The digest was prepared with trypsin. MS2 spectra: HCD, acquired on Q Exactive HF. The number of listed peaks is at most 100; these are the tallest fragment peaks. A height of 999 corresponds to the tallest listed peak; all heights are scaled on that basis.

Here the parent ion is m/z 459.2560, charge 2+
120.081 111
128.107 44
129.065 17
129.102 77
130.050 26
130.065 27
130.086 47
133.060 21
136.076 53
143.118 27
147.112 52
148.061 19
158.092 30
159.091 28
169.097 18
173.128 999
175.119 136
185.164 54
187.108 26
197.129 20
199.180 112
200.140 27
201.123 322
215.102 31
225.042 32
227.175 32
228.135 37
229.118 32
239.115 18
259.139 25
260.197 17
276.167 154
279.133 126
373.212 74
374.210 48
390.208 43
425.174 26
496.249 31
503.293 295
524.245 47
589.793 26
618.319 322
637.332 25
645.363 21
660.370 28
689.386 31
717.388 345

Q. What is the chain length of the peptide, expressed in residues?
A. Number of residues: 8.

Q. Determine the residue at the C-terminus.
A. Residue: arginine (R).

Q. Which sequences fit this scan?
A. SLVDLNTR
Confidence: 0.99
Other possibilities: none

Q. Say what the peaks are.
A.
y1-NH3 158.09
a2 173.13
y1 175.12
internal VD-CO 187.11
internal LN-CO 200.14
b2 201.12
internal VD 215.10
internal LN 228.14
internal DL 229.12
y2-NH3 259.14
y2 276.17
y3 390.21
y4 503.29
y5 618.32
y6 717.39

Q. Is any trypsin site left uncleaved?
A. No missed cleavages.

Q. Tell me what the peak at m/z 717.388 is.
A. m/z 717.388 is y6: the last 6 residues (VDLNTR), charge 1+.

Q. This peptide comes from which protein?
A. Mitochondrial amidoxime reducing component 2 (Mtarc2, Q922Q1), residues 221 to 228.

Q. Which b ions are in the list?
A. b2.